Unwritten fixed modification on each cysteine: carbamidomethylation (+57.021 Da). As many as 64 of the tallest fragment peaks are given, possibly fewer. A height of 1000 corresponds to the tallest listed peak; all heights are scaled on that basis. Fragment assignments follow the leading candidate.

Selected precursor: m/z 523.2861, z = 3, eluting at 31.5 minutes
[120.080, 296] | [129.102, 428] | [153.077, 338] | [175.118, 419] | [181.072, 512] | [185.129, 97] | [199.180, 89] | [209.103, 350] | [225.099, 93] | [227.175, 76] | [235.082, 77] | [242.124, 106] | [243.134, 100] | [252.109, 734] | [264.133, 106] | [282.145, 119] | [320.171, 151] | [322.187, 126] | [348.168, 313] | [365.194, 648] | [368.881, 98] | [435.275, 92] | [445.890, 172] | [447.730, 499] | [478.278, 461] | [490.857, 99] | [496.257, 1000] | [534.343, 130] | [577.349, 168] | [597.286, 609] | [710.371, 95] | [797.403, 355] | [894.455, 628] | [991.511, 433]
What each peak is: {"a1": 153.077, "y1": 175.118, "b1": 181.072, "internal AL": 185.129, "internal LI-CO": 199.180, "internal LI": 227.175, "y4(2+)": 242.124, "b2": 252.109, "internal PPS-H2O": 264.133, "internal PPS": 282.145, "b3": 365.194, "y9(2+)": 447.730, "b4": 478.278, "y10(2+)": 496.257, "b5": 577.349, "y6": 597.286, "y7": 710.371, "y8": 797.403, "y9": 894.455, "y10": 991.511}
Interpretation: [+43.0058]-HALIVPPSLGGHGNR - 0.90
Chemical formula: C68H110N24O19; Calculated mass: 1566.8379 Da; Mass error: -0.9 ppm; Bond coverage: 11 of 14

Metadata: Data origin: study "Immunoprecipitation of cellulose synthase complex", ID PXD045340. The sample was obtained from Arabidopsis thaliana. Conditions of this sample: material: seedlings; genotype: expressing LTi6b-GFP; treatment: control bait LTi6b-GFP; time: 10 days old; extract: GFP-Trap immunoprecipitation, on-bead trypsin digest. The protease here was trypsin. Tandem mass spectra were obtained on Q Exactive by means of HCD fragmentation.